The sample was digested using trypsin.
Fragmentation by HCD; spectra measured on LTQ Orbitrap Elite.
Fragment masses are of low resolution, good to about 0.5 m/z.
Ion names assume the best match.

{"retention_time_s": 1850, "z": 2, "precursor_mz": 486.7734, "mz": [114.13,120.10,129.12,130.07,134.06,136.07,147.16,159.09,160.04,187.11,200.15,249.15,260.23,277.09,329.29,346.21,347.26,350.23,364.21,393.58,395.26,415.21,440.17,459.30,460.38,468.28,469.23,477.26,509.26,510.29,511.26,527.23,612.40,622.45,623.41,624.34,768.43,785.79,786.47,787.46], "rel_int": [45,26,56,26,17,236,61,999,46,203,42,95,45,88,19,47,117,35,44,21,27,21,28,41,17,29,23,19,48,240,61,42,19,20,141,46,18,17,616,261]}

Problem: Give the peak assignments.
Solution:
147.16 y1
260.23 y2
347.26 y3
510.29 y4
623.41 y5
786.47 y6
187.11 b2
350.23 b3
129.12 y1-H2O
329.29 y3-H2O
768.43 y6-H2O
159.09 a2
136.07 imm Y
511.26 y4 M+1
624.34 y5 M+1
787.46 y6 M+1

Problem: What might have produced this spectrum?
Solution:
1. SVYLYSLK (prob. 0.99)